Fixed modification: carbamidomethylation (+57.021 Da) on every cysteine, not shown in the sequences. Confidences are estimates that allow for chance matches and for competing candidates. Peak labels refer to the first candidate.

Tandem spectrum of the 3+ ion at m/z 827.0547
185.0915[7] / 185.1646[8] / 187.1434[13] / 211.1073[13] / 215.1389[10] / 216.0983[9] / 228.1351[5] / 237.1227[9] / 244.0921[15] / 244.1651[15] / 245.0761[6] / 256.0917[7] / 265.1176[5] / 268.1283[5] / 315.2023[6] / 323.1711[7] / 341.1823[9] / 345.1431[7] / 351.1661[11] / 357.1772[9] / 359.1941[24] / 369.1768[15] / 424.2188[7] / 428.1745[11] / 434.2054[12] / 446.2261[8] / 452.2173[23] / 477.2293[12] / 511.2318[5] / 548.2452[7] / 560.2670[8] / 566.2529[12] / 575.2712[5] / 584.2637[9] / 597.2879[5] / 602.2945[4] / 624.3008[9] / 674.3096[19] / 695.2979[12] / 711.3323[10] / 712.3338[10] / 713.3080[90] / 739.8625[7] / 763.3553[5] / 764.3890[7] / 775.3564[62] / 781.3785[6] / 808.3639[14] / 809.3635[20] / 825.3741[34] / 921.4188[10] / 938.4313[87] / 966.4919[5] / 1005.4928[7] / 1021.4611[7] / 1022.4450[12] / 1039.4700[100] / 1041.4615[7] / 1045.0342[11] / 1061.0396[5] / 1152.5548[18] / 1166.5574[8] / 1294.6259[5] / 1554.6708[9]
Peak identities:
m/z 185.0915: SP internal
m/z 187.1434: IT-CO internal
m/z 211.1073: b(2)
m/z 215.1389: IT internal
m/z 216.0983: TN internal
m/z 237.1227: TY-CO internal
m/z 244.0921: NE internal
m/z 245.0761: DE internal
m/z 256.0917: N[Ammonia-loss]GT internal
m/z 265.1176: TY internal
m/z 268.1283: b(3)
m/z 341.1823: y(3)-H2O
m/z 345.1431: TNE internal
m/z 351.1661: b(4)-H2O
m/z 357.1772: NEI internal
m/z 359.1941: y(3)
m/z 369.1768: b(4)
m/z 446.2261: y(4)
m/z 452.2173: b(5)-H2O
m/z 511.2318: y(9)-H2O++
m/z 560.2670: y(5)
m/z 566.2529: b(6)-H2O
m/z 584.2637: b(6)
m/z 674.3096: y(6)
m/z 695.2979: b(7)-H2O
m/z 713.3080: b(7)
m/z 775.3564: y(7)
m/z 809.3635: b(8)-NH3
m/z 938.4313: y(8)
m/z 1021.4611: y(9)-H2O
m/z 1022.4450: y(9)-NH3
m/z 1039.4700: y(9)
m/z 1152.5548: y(10)
m/z 1554.6708: y(14)
Top candidate: LN[Ammonia-loss]GTTNEIVGTDEITYTNNSPDK
Match probability: 0.70
Competing matches: anything else, probability 0.30

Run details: The sample comes from Flavobacterium johnsoniae. The proteins underwent trypsin digestion. Recorded on Q Exactive Plus. Fragments with a clear isotope pattern were recalculated as singly charged ions.